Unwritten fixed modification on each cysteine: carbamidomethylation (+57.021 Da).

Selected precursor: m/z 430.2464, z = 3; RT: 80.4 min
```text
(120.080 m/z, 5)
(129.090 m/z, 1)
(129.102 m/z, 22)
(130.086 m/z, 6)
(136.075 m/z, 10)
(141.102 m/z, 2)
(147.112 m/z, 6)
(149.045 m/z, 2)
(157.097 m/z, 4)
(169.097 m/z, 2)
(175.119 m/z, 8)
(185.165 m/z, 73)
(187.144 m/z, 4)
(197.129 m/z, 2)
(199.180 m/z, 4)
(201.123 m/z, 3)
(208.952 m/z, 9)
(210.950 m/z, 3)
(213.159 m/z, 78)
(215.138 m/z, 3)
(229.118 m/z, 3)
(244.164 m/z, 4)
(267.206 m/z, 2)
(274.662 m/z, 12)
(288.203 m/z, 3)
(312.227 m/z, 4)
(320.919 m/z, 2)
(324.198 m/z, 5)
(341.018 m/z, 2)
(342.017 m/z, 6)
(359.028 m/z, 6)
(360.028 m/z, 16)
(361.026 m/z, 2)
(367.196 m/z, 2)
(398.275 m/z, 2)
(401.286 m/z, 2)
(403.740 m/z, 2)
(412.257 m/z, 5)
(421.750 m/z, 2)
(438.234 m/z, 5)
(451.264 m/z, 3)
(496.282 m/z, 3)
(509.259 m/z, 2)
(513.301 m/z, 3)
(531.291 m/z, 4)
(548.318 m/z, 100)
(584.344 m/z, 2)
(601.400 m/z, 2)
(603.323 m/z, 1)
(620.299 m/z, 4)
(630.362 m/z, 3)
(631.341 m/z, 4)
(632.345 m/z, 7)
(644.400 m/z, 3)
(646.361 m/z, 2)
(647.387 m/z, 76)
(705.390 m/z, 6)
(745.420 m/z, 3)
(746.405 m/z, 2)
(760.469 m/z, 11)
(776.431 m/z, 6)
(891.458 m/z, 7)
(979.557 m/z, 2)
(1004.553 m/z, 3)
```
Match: KGVLDALT[Dehydrated]AAGYK [about even, 40%]
Precursor neutral mass: 1287.717 Da
Fragment assignments: [(129.102, "y1-H2O"), (130.086, "y1-NH3"), (136.075, "imm Y"), (147.112, "y1"), (169.097, "b2-NH3"), (367.196, "y3"), (398.275, "b4"), (438.234, "y4"), (496.282, "b5-NH3"), (513.301, "b5"), (584.344, "b6"), (705.390, "y7"), (776.431, "y8"), (891.458, "y9"), (979.557, "b11"), (1004.553, "y10")]

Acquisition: The protein sample was treated with trypsin for digestion. The instrument was Orbitrap Exploris 480, and the fragmentation method was HCD.